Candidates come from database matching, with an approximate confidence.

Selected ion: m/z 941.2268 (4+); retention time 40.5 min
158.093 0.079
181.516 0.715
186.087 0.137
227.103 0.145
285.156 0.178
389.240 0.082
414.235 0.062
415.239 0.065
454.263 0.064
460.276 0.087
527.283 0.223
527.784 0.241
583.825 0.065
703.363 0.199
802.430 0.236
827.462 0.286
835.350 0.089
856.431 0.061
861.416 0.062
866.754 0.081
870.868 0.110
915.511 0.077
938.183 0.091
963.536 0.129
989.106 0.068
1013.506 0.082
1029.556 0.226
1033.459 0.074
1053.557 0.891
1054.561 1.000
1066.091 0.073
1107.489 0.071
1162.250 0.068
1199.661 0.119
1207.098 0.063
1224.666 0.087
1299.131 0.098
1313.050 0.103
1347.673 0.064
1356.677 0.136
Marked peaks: a2 (158.093), b2 (186.087), b3 (285.156), y8++ (414.235), y4 (460.276), y10++ (527.283), y10++ iso1 (527.784), y11++ (583.825), y8 (827.462), y10 (1053.557), y10 iso1 (1054.561)
Leading candidate: NAVNATAGGVDGGSPM[Oxidation]FAPGRVPASLQGLPEPAQAELAK, probability 60%
Probable co-eluting peptide: AKYGQDAC[Carbamidomethyl]NVGDEGGFAPNIGSNDEGLNLVNEAIEK, charge 4, m/z 942.19; its peaks: y3 (389.240), y6 (703.363), y7 (802.430), y8 (915.511), y9 (1029.556), b10 (1107.489), y11 (1199.661)

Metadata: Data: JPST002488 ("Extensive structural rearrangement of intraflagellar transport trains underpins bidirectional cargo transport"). organism=Chlamydomonas reinhardtii. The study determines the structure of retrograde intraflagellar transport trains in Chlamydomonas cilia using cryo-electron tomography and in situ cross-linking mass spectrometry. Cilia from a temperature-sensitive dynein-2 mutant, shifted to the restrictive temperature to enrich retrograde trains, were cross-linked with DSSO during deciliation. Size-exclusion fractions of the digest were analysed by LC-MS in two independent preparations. Conditions of this sample: strain: CC-4422 (dhc1b-3, mt+); genotype: dhc1b-3 temperature-sensitive dynein-2 heavy chain mutant; material: cilia; treatment: 34 °C for 10 hours, in situ DSSO cross-linking; medium: Tris-acetate-phosphate (TAP); extract: DSSO cross-linked peptides, size exclusion chromatography fraction; fraction: SEC B2. The protease here was trypsin. Spectrometer: Orbitrap Eclipse.